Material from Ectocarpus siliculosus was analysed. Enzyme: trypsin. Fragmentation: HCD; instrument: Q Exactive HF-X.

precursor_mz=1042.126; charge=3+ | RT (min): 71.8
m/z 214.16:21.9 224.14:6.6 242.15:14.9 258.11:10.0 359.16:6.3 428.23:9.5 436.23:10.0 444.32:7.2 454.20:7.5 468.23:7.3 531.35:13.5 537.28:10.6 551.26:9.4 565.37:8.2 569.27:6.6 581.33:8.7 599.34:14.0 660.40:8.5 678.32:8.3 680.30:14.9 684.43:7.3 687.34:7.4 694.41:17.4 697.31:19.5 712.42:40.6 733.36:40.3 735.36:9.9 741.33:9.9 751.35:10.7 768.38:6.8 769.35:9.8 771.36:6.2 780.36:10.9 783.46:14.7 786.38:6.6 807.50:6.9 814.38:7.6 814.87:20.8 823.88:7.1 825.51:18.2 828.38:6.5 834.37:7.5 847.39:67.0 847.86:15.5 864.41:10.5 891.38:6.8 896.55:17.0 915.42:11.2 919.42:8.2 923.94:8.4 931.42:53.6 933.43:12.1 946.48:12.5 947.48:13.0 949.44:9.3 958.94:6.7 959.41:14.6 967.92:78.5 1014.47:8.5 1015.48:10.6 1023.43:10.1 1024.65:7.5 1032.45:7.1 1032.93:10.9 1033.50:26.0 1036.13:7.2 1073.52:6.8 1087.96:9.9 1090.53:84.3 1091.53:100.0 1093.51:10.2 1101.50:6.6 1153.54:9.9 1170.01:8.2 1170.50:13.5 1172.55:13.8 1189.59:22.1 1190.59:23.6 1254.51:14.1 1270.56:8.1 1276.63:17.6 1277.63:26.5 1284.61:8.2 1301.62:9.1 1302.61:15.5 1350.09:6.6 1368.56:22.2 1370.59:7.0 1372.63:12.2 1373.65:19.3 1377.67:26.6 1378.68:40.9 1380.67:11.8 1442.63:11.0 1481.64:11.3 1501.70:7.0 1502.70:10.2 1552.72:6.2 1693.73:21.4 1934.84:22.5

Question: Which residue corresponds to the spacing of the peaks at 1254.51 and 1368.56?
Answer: It works out to 114.05, which fits asparagine (N) (residue mass 114.04).

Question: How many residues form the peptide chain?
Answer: 26 residues.

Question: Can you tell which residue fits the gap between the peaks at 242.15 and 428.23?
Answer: Peak-to-peak difference 186.08; matches tryptophan (W), residue mass 186.08.

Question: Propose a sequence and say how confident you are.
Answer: QLWGTEAFQEPGSPDINYC[Carbamidomethyl]PHC[Carbamidomethyl]FQSR, probability 0.99

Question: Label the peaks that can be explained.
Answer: [(537.28, "y4"), (697.31, "y5"), (834.37, "y6"), (931.42, "y7"), (1254.51, "y9"), (1368.56, "y10"), (1481.64, "y11"), (741.33, "y11++"), (1693.73, "y13"), (1934.84, "y16"), (967.92, "y16++"), (1032.45, "y17++"), (1170.01, "y19++"), (242.15, "b2"), (428.23, "b3"), (786.38, "b7"), (959.41, "y16-NH3++"), (1023.43, "y17-H2O++"), (1087.96, "y18-NH3++"), (224.14, "b2-H2O"), (468.23, "b4-NH3"), (569.27, "b5-NH3"), (768.38, "b7-H2O"), (769.35, "b7-NH3"), (1172.55, "b10-H2O"), (1270.56, "b11-NH3"), (214.16, "a2"), (1036.13, "prec-H2O+++"), (359.16, "internal GTEA"), (454.20, "internal PGSPD"), (1170.50, "y19++ 13C")]

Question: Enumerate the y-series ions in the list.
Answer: y4, y5, y6, y7, y9, y10, y11, y13, y16, y17 and y19.

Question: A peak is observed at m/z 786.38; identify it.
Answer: The ion observed at m/z 786.38 is b7. It represents the first 7 residues (QLWGTEA), charge 1+.

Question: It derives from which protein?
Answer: EsV-1-166 (Esi_0114_0036, D8LD67), residues 36 to 61 (not unique: other genes encoding it, 1).

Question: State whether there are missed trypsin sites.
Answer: No missed sites.